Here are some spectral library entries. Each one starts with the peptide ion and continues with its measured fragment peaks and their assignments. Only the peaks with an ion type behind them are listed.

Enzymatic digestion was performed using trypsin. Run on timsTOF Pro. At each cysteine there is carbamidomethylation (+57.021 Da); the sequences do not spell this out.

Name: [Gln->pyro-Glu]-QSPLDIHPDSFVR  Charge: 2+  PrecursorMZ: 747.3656
326.164 27 internal PLD
409.206 6 b4+
429.213 15 y7++
524.231 46 b5+
610.780 4 b11++
623.303 8 y5+
648.336 9 y11++
720.358 100 y6+
738.857 7 precursor-NH3++
774.368 16 b7+
857.415 46 y7+
970.497 8 y8+
1085.521 5 y9+
Posterior probability: 0.99